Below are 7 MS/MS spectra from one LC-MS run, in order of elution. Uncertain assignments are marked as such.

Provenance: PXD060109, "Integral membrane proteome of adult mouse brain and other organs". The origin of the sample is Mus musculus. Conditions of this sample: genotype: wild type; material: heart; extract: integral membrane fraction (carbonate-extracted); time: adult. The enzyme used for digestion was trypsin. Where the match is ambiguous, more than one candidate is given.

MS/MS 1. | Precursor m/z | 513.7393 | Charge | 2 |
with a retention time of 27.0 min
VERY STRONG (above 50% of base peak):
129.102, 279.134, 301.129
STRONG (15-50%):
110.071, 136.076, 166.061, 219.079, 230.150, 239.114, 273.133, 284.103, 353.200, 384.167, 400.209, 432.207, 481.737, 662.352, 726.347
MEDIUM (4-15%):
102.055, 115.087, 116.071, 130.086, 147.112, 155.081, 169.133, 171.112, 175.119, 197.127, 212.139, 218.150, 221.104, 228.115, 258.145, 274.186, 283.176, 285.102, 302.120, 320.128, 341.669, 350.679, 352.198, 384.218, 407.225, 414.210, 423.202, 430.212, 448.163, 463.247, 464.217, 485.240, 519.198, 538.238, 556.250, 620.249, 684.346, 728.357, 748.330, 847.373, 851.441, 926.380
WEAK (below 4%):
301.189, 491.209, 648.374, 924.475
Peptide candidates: {"YHM(ox)ATKPY": "99%"}
Chemical formula: C47H67N11O13S; Precursor error: -0.0 ppm
Assignments:
ion	m/z
immonium H	110.071
immonium Y	136.076
int(TK-H2O)	212.139
int(M(ox)A)	219.079
int(TK)	230.150
a2+	273.133
y2+	279.134
int(ATK-H2O)	283.176
int(HM(ox))	285.102
b2+	301.129
int(ATK)	301.189
int(M(ox)AT)	320.128
b3-CH4SO+	384.167
y7-CH4SO++	400.209
y3+	407.225
b7++	423.202
y7++	432.207
b3+	448.163
precursor-CH4SO++	481.737
a4+	491.209
b4+	519.198
b5-CH4SO+	556.250
b5+	620.249
y6-CH4SO+	662.352
b6-CH4SO+	684.346
y6+	726.347

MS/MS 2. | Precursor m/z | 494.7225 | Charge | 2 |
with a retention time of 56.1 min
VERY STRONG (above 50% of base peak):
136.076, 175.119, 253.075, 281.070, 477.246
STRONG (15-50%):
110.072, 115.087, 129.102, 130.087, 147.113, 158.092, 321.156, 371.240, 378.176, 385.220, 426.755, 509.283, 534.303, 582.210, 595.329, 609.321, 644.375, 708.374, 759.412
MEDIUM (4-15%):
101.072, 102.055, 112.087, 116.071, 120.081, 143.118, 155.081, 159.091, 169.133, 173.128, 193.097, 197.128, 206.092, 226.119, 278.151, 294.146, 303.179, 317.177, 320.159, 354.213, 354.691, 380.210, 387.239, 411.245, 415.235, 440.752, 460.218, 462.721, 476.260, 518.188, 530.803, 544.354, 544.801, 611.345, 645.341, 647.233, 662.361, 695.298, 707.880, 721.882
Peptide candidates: {"C(pyrocam)HPGFIM(ox)K": "40%", "other": "60%"}
Assignments:
ion	m/z
immonium H	110.072
immonium F	120.081
y1-H2O+	129.102
y1-NH3+	130.087
y1+	147.113
a2+	253.075
b2+	281.070
y2+	294.146
y6++	354.691
int(PGFI)	415.235
precursor-CH4SO++	462.721
b5+	582.210
y6-CH4SO+	644.375
b6+	695.298
y6+	708.374

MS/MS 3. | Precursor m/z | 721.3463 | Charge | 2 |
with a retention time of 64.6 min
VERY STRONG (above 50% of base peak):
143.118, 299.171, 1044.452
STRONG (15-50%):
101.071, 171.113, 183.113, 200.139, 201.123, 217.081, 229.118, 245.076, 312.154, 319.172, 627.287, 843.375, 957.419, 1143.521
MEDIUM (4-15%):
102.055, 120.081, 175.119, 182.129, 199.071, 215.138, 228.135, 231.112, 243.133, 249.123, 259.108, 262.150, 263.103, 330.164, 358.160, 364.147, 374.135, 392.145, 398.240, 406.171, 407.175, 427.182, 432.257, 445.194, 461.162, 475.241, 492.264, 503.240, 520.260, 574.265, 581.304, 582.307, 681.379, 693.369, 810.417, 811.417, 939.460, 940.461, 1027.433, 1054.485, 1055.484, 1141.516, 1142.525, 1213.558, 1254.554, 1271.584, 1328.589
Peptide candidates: {"GIQVSNN(-nh3)GPC(cam)LGSR": "70%", "other": "30%"}
Assignments:
ion	m/z
immonium Q	101.071
a2+	143.118
b2+	171.113
y1+	175.119
int(QV-CO)	200.139
int(QV)	228.135
y2+	262.150
b3+	299.171
y3+	319.172
b4+	398.240
y4+	432.257
b6-H2O+	581.304
y12-H2O++	627.287
y8+	843.375
y9+	957.419
y10-NH3+	1027.433
y10+	1044.452
y11+	1143.521
y12-NH3+	1254.554
y12+	1271.584

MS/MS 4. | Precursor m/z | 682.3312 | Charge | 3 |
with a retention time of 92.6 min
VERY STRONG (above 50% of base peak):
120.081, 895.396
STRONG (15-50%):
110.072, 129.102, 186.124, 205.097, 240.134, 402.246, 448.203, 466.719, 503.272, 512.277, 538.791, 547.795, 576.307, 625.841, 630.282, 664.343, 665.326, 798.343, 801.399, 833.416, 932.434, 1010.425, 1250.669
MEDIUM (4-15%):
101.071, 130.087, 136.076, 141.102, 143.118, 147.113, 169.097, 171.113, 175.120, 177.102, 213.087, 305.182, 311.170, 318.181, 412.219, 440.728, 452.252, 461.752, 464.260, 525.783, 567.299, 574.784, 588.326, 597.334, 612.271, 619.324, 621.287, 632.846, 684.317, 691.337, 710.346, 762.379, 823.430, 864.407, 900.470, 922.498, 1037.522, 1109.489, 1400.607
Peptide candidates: {"FGIAAK(cam)YQVDPDAC(cam)FSAK": "70%", "other": "30%"}
Assignments:
ion	m/z
immonium Q	101.071
immonium F	120.081
y1-H2O+	129.102
y1-NH3+	130.087
immonium Y	136.076
y1+	147.113
a2+	177.102
b2+	205.097
y3+	305.182
b3+	318.181
y8++	448.203
y4+	452.252
y7+	798.343
y15++	864.407
y8+	895.396
y9+	1010.425
y10+	1109.489
y12+	1400.607

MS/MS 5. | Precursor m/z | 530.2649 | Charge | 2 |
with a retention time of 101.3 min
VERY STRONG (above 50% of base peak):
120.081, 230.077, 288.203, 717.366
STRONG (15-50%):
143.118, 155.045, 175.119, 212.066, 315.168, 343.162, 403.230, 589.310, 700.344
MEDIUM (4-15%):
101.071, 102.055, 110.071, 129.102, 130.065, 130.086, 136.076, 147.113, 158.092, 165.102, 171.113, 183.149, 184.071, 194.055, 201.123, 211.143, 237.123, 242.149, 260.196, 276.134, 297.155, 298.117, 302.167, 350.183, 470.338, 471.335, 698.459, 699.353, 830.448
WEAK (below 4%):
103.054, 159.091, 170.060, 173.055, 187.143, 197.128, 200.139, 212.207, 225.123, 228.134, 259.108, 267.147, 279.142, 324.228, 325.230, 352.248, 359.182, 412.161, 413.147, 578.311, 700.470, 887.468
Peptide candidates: {"(fo)-GSGIQWDLR": "80%", "GS(fo)GIQWDLR": "5%"}
The fragments leave the site open.
Assignments for the first candidate:
ion	m/z
immonium Q	101.071
int(GI-CO)	143.118
b2-H2O+	155.045
y1-NH3+	158.092
immonium W	159.091
int(GI)	171.113
b2+	173.055
y1+	175.119
b3-H2O+	212.066
b3+	230.077
int(IQ)	242.149
y2+	288.203
a4+	315.168
b4+	343.162
y5-H2O++	350.183
y3+	403.230
y4+	589.310
y5-H2O+	699.353
y5-NH3+	700.344
y5+	717.366
y6+	830.448
y7+	887.468

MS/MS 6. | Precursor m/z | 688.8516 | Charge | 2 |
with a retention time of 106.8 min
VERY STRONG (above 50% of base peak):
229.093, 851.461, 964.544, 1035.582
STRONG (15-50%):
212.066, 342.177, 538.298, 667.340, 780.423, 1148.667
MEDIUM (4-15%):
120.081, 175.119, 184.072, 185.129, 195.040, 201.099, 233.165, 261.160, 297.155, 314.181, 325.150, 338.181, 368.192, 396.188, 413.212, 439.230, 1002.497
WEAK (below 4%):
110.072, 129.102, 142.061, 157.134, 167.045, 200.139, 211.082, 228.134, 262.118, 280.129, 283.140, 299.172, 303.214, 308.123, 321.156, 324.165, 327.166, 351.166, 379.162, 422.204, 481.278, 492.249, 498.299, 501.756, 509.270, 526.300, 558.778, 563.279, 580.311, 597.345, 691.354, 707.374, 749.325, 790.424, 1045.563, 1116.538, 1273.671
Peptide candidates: {"LFNPDVSWDRK": "50%", "other": "50%"}
Assignments:
ion	m/z
immonium F	120.081
y1-H2O+	129.102
a2+	233.165
b2+	261.160
y2+	303.214
y8++	501.756
y9++	558.778
y5+	691.354
y6+	790.424
y8+	1002.497
y9+	1116.538

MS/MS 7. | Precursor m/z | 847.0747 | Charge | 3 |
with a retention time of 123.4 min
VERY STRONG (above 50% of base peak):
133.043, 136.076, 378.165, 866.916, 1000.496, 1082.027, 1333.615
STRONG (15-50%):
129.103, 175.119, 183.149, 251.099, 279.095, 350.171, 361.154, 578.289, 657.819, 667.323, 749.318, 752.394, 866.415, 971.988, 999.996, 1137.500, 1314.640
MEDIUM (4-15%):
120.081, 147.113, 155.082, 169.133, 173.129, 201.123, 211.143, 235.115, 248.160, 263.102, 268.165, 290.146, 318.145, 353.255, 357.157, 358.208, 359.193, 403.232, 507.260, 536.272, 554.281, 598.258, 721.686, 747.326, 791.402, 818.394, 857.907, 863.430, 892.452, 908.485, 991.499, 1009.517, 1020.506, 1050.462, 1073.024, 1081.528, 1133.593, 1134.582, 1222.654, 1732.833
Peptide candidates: {"(fo)-SYVYGPIPHTFDRDWVAMQTK": "50%", "S(fo)YVYGPIPHTFDRDWVAMQTK": "35%", "other": "15%"}
The fragments leave the site open.
Assignments for the first candidate:
ion	m/z
immonium F	120.081
y1-H2O+	129.103
immonium Y	136.076
y1+	147.113
y2+	248.160
a2+	251.099
int(GPI)	268.165
b2+	279.095
int(YGP)	318.145
a3+	350.171
y3-H2O+	358.208
y3-NH3+	359.193
int(MQT)	361.154
b3+	378.165
y4+	507.260
y5+	578.289
b5+	598.258
y14-NH3++	857.907
y14++	866.415
y17++	999.996
y18-NH3++	1073.024
y18++	1081.528
y9+	1134.582